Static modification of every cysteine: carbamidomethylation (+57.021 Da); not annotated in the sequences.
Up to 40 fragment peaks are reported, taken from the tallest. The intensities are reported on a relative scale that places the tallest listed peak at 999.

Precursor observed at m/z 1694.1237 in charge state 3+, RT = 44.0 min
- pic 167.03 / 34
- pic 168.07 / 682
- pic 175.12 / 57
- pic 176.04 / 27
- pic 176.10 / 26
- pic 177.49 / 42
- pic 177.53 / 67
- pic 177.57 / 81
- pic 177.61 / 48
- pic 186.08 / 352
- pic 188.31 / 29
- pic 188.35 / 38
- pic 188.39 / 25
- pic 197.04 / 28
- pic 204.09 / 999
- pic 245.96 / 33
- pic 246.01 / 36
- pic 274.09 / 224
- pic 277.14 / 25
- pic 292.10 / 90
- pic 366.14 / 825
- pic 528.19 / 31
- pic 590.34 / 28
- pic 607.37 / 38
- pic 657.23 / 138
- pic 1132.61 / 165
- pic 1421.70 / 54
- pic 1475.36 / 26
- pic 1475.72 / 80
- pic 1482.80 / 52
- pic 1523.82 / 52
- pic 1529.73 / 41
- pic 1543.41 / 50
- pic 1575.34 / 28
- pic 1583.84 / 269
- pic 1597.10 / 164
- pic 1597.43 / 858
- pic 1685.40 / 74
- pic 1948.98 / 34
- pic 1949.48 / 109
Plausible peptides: none found

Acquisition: Sample conditions: material: plasma. The digesting enzyme was trypsin. The spectra were recorded with HCD fragmentation.